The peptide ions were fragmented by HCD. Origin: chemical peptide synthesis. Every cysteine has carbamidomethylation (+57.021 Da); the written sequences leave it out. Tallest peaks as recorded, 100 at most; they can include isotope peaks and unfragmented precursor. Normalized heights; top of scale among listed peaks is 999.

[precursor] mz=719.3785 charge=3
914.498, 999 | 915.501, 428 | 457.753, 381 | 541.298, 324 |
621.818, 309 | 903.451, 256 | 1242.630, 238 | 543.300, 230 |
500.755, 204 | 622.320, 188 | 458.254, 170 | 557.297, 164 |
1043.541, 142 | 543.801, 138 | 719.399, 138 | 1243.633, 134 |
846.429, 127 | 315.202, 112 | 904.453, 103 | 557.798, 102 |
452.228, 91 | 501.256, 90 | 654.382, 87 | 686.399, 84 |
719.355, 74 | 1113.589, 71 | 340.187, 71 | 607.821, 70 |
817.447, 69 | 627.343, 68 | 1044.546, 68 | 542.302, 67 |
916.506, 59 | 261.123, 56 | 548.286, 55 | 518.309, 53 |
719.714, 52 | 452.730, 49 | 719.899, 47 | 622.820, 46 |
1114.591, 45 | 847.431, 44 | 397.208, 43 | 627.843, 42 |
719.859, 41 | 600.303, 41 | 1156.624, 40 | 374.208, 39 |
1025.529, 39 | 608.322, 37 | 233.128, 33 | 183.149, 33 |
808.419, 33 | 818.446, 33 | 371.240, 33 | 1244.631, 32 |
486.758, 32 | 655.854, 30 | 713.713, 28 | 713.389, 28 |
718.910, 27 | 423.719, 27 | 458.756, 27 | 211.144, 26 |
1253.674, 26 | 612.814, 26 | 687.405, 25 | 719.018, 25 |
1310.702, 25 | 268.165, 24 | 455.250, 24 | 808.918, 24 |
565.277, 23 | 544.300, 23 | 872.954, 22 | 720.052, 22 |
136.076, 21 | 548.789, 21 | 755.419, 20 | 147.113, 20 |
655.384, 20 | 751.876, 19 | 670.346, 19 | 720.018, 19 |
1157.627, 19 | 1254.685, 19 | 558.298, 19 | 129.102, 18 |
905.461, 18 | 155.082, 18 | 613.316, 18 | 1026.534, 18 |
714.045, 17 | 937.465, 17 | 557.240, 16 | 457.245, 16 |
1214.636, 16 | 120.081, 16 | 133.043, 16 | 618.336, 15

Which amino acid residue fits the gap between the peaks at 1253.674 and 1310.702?
The step is 57.028; glycine (G) has residue mass 57.021 and matches it.

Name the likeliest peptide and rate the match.
* LTRFPACGPLEPYLPEPAK, probability 99%

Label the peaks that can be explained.
| m/z | ion |
|---|---|
| 147.113 | y1 |
| 315.202 | y3 |
| 541.298 | y5 |
| 654.382 | y6 |
| 817.447 | y7 |
| 914.498 | y8 |
| 457.753 | y8^2 |
| 1043.541 | y9 |
| 1156.624 | y10 |
| 1253.674 | y11 |
| 627.343 | y11^2 |
| 1310.702 | y12 |
| 655.854 | y12^2 |
| 371.240 | b3 |
| 518.309 | b4 |
| 686.399 | b6 |
| 846.429 | b7 |
| 423.719 | b7^2 |
| 903.451 | b8 |
| 452.228 | b8^2 |
| 500.755 | b9^2 |
| 1113.589 | b10 |
| 557.297 | b10^2 |
| 1242.630 | b11 |
| 621.818 | b11^2 |
| 670.346 | b12^2 |
| 751.876 | b13^2 |
| 808.419 | b14^2 |
| 129.102 | y1-H2O |
| 1025.529 | y9-H2O |
| 618.336 | y11-H2O^2 |
| 548.286 | b10-H2O^2 |
| 612.814 | b11-H2O^2 |
| 1214.636 | a11 |
| 155.082 | internal GP |
| 183.149 | internal PL-CO |
| 211.144 | internal PL |
| 233.128 | internal PY-CO |
| 261.123 | internal PY |
| 268.165 | internal GPL |
| 340.187 | internal PLE |
| 374.208 | internal PYL |
| 397.208 | internal GPLE |
| 600.303 | internal PLEPY |
| 713.389 | internal PLEPYL |
| 120.081 | F immonium |
| 133.043 | C(cam) immonium |
| 136.076 | Y immonium |
| 452.730 | b8^2 M+1 |
| 458.254 | y8^2 M+1 |
| 458.756 | y8^2 M+2 |
| 501.256 | b9^2 M+1 |
| 542.302 | y5 M+1 |
| 548.789 | b10-H2O^2 M+1 |
| 557.798 | b10^2 M+1 |
| 558.298 | b10^2 M+2 |
| 613.316 | b11-H2O^2 M+1 |
| 622.320 | b11^2 M+1 |
| 622.820 | b11^2 M+2 |
| 627.843 | y11^2 M+1 |
| 655.384 | y6 M+1 |
| 687.405 | b6 M+1 |
| 808.918 | b14^2 M+1 |
| 818.446 | y7 M+1 |
| 847.431 | b7 M+1 |
| 904.453 | b8 M+1 |
| 905.461 | b8 M+2 |
| 915.501 | y8 M+1 |
| 916.506 | y8 M+2 |
| 1026.534 | y9-H2O M+1 |
| 1044.546 | y9 M+1 |
| 1114.591 | b10 M+1 |
| 1157.627 | y10 M+1 |
| 1243.633 | b11 M+1 |
| 1244.631 | b11 M+2 |
| 1254.685 | y11 M+1 |